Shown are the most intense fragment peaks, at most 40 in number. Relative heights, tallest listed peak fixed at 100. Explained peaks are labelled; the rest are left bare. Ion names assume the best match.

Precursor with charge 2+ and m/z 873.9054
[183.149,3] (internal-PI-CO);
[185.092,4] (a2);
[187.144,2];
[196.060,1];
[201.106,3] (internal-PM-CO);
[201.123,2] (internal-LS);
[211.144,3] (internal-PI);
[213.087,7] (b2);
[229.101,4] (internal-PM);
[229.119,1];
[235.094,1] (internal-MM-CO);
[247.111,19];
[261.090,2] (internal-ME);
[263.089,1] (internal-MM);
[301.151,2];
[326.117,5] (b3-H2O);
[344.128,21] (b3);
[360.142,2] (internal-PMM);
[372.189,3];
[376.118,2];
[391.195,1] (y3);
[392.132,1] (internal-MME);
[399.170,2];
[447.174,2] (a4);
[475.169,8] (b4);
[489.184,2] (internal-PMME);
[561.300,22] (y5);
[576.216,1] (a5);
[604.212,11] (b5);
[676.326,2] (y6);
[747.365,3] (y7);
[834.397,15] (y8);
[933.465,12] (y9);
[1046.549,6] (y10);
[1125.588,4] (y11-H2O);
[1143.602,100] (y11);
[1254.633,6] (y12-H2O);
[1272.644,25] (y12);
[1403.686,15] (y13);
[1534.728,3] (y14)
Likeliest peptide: DPMMEPIVSADGLSER (high)
Molecular formula: C72H119N19O27S2
Error: -0.1 ppm
Matched intensity: 90%
Source protein: General negative regulator of transcription subunit 2 (CDC36, P06100)
Species: Saccharomyces cerevisiae
Observed mass: 1745.796 Da
Residues the ladder does not order: D1-P2, G12-L13, S14-R16

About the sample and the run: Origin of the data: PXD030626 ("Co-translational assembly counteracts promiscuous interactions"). Source species: Saccharomyces cerevisiae. Sample conditions: material: affinity pull-down eluate. Cleavage enzyme: trypsin. Mass spectrometer used: Orbitrap Fusion Lumos. These are deconvoluted peaks, so an ion of higher charge, the precursor included, can appear at its 1+ m/z.